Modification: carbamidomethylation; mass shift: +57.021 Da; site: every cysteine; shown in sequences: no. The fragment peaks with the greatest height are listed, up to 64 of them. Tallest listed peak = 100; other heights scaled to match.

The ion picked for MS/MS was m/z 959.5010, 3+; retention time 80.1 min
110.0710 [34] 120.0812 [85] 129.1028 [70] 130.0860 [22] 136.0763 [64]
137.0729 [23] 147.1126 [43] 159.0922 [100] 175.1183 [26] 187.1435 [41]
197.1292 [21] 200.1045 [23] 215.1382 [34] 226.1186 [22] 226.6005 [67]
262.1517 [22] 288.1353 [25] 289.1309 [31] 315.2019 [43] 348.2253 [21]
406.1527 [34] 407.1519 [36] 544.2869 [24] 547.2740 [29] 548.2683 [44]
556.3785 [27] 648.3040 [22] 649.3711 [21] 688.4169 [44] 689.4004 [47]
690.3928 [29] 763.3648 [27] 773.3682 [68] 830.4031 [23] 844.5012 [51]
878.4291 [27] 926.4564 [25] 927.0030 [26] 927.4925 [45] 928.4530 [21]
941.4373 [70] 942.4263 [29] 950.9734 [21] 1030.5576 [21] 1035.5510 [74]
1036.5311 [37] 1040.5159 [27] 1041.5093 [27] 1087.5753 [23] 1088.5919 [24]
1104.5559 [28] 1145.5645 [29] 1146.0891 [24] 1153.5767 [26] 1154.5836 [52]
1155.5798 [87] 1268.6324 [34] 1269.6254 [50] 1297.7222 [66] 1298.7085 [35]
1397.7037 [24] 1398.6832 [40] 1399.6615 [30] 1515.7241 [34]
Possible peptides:
1. LTGTDVGYPGGLWFDPLGWGSGSPAKLK (confidence 90%)
Mods: none
Molecular formula: C135H198N32O38
Precursor mass error: +9.3 ppm
Explained intensity: 33%
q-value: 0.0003
Precursor neutral mass: 2875.481 Da
Peaks accounted for:
| m/z | ion |
|---|---|
| 120.08 | immonium F |
| 129.10 | y1-H2O |
| 130.09 | y1-NH3 |
| 136.08 | immonium Y |
| 147.11 | y1 |
| 159.09 | immonium W |
| 187.14 | a2 |
| 197.13 | b2-H2O |
| 215.14 | b2 |
| 556.38 | y5 |
| 649.37 | y13++ |
| 844.50 | y9 |
| 1030.56 | y10 |
| 1035.55 | y20++ |
| 1087.58 | y11 |
| 1145.56 | y22++ |
| 1297.72 | y13 |

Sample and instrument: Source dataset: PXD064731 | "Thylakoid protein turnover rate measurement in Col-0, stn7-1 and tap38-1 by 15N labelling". The sample material stems from Arabidopsis thaliana. Sample conditions: strain: Col-0; genotype: wild type; treatment: 15N metabolic labelling. Cleavage enzyme: trypsin. MS instrument: Orbitrap Exploris 240 | fragmentation: HCD.